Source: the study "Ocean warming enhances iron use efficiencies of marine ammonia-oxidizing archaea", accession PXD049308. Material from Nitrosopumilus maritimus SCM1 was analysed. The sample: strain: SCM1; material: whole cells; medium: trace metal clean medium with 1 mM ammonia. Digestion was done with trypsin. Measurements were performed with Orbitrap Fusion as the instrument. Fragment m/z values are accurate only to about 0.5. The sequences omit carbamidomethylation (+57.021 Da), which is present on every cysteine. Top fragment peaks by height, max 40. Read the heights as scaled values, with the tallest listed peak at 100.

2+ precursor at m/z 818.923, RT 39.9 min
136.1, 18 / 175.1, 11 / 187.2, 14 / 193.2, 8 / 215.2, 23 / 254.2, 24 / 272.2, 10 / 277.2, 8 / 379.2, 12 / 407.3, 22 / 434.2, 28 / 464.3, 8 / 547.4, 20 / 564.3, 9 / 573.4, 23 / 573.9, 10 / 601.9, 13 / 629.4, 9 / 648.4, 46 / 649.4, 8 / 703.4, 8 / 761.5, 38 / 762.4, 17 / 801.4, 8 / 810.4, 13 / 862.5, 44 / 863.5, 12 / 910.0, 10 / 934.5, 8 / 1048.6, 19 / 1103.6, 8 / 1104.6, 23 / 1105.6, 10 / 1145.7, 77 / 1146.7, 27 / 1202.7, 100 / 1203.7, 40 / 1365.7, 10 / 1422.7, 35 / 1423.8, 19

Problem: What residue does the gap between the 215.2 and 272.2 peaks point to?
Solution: Gap: 57.0 | Match: glycine (G) | Residue mass: 57.0

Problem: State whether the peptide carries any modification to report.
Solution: No, none.

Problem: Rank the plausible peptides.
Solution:
* ITGYGPWTLTLGSDR (very high, 99%)

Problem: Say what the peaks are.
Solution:
ion	m/z
immonium Y	136.1
y1	175.1
a2	187.2
b2	215.2
b3-H2O	254.2
b3	272.2
a4	407.3
y4	434.2
a5	464.3
y5	547.4
y10-H2O^2	564.3
y10^2	573.4
y11^2	601.9
y6	648.4
y6 iso1	649.4
y7	761.5
y8	862.5
y8 iso1	863.5
y9	1048.6
y10	1145.7
y10 iso1	1146.7
y11	1202.7
y12	1365.7
y13	1422.7
y13 iso1	1423.8

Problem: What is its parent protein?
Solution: GTP cyclohydrolase III (gch3, A9A632), residues 9 to 23.

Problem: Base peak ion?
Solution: The ion observed at m/z 1202.7 is y11. It represents the last 11 residues (GPWTLTLGSDR), charge 1+.

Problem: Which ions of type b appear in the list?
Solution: b2 and b3.

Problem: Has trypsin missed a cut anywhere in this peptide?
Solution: No missed cleavages.